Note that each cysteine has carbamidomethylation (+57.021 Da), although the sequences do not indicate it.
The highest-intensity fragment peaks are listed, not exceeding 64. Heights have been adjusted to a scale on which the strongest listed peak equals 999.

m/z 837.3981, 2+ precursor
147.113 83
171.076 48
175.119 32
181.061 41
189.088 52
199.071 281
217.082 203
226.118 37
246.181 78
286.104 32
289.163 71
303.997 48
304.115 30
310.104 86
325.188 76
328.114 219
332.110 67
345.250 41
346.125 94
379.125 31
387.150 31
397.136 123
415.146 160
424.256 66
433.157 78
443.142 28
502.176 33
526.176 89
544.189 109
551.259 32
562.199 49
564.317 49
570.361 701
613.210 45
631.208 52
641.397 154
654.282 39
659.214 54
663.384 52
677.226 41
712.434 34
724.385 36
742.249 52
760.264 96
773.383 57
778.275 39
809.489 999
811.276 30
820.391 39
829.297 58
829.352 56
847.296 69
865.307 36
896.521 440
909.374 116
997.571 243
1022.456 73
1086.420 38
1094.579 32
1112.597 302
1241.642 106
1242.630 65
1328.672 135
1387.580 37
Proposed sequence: ESESEDTSPAAPQVVK
Reliability: 0.99
Other candidates: nothing close
Mods: none; Formula: C69H112N18O30; Theoretical neutral mass: 1672.7792 Da; Mass error: +1.5 ppm; Intensity explained: 78%; Bonds covered: 13 of 15; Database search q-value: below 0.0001; Stretches of unproven order: E1-S2, P12-Q13
Interpreted peaks:
147.113: y1
189.088: a2
199.071: b2-H2O
217.082: b2
226.118: int(PQ)
246.181: y2
286.104: int(SES-H2O)
304.115: int(SES)
325.188: int(PQV)
328.114: b3-H2O
332.110: int(SED)
345.250: y3
346.125: b3
415.146: b4-H2O
424.256: int(PQVV)
433.157: b4
544.189: b5-H2O
562.199: b5
564.317: int(PAAPQV)
570.361: y5
641.397: y6
659.214: b6-H2O
677.226: b6
712.434: y7
760.264: b7-H2O
778.275: b7
809.489: y8
847.296: b8-H2O
865.307: b8
896.521: y9
997.571: y10
1086.420: b11-H2O
1094.579: y11-H2O
1112.597: y11
1241.642: y12
1328.672: y13

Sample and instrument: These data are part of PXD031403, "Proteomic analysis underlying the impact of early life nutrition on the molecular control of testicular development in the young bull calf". Sample organism: Bos taurus. Enzymatic digestion was performed using trypsin. The peptide ions were fragmented by HCD; the mass spectrometer was Q Exactive.